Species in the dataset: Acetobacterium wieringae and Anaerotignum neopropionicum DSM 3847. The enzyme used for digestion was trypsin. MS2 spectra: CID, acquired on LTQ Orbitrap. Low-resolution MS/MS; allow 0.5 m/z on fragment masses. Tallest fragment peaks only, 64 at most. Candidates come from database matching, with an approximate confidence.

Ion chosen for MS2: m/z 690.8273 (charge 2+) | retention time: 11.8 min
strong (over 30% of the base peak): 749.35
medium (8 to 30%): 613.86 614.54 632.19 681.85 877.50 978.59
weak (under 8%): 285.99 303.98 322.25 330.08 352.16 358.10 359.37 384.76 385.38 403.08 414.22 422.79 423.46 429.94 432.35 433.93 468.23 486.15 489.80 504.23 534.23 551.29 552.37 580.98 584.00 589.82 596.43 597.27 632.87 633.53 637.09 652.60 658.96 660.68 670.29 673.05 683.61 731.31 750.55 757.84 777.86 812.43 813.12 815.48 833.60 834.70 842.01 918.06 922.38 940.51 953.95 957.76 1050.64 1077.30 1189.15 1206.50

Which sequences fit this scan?
SDTVTQPTQTM[+15.9949]R
Certainty: confident
Could also be: none in contention

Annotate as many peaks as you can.
285.99 [b3-H2O]; 403.08 [b4]; 486.15 [b5-H2O]; 504.23 [b5]; 534.23 [y4-NH3]; 551.29 [y4]; 552.37 [y4 iso1]; 632.19 [b6]; 681.85 [p-H2O++]; 731.31 [y6-H2O]; 749.35 [y6]; 877.50 [y7]; 978.59 [y8]

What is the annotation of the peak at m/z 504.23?
Identity of m/z 504.23: b5 - the first 5 residues (SDTVT), charge 1+.

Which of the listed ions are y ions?
y4, y6, y7 and y8.

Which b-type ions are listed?
b4, b5 and b6.